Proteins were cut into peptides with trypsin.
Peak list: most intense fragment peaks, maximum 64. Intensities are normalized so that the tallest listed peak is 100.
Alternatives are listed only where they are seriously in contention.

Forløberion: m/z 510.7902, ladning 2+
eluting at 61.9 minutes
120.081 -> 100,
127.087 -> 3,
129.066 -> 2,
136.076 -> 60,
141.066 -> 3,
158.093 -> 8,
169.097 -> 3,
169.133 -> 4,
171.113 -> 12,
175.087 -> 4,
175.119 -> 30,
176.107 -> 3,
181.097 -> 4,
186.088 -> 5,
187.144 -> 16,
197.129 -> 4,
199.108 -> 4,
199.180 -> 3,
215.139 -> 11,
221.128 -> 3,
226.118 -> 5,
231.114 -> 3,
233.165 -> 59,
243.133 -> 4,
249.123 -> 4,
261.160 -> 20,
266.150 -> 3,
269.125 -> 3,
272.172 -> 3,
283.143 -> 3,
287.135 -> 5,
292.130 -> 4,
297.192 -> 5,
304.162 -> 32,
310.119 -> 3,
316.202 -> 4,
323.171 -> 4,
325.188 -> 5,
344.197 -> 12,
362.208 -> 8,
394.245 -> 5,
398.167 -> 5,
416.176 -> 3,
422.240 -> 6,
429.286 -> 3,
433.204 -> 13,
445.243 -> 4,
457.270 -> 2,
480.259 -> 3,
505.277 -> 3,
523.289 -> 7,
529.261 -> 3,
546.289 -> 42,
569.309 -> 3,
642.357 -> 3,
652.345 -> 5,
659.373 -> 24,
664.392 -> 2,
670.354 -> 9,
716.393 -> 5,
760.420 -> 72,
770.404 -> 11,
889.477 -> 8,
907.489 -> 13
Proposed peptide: LFTIIEER [99%]
Mods: none | Error: +0.7 ppm | Matched intensity: 69% | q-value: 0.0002 | Protein match: histidine--tRNA ligase (PTSG_11464, F2UTI8) | Residues: 574-581 | Precursor neutral mass: 1019.566 Da | Order not shown by the fragments: none
Peaks accounted for:
120.081,imm. F
760.420,y6
233.165,a2
546.289,y4
304.162,y2
175.119,y1
659.373,y5
261.160,b2
187.144,int TI-CO
907.489,y7
433.204,y3
344.197,b3-H2O
215.139,int TI
158.093,y1-NH3
889.477,y7-H2O
362.208,b3
287.135,y2-NH3
249.123,int FT
197.129,int TI-H2O
445.243,y7-H2O^2
243.133,int IE
529.261,y4-NH3
231.114,int FT-H2O
221.128,int FT-CO
416.176,y3-NH3